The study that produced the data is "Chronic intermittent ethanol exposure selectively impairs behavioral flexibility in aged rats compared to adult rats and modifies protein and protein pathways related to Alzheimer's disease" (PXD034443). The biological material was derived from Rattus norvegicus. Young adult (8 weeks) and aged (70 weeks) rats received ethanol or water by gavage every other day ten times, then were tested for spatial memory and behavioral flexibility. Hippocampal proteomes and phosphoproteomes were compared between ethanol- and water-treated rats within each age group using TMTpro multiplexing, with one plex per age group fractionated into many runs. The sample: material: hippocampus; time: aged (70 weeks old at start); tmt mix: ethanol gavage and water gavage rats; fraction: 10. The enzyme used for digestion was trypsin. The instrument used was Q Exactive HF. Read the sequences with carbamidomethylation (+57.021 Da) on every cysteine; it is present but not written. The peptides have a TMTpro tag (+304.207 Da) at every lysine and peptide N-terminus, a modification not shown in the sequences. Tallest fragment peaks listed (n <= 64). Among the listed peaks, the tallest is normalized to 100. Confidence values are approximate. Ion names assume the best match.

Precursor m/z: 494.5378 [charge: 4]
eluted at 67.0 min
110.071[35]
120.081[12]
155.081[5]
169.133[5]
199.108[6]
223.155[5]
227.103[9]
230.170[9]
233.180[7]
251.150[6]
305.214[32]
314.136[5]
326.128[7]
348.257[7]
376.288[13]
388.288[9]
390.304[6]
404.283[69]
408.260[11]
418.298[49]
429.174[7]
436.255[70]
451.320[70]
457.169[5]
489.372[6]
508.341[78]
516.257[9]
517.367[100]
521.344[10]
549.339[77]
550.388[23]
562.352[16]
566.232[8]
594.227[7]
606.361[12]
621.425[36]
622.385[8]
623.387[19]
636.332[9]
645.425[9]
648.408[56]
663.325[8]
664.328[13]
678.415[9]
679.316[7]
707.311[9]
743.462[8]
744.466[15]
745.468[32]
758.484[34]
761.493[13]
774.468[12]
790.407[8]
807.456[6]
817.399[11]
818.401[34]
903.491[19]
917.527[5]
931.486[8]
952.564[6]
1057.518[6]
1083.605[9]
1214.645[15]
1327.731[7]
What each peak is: 451.320 [y1 +K]; 508.341 [y2 +G]; 621.425 [y3 +L]; 758.484 [y4 +H]; 952.564 [y6 +GH]; 1083.605 [y7 +M]; 1214.645 [y8 +M]; 1327.731 [y9 +I]; 436.255 [b1 +M]; 549.339 [b2 +I]; 648.408 [b3 +V]; 761.493 [b4 +I]; 408.260 [a1]; 521.344 [a2]; 223.155 [int(HL-28)]; 251.150 [int(HL)]; 326.128 [int(MGH)]; 457.169 [int(MMGH)]; 110.071 [imm. H]; 305.214 [whole tag]
Proposed sequence: MIVIMMGHHLGK (0.99)
Calculated monoisotopic mass: 1974.1226 Da | Error: -0.3 ppm | Explained intensity: 47% | Bonds covered: 10 of 11 | Peptide ends: one end was not made by the enzyme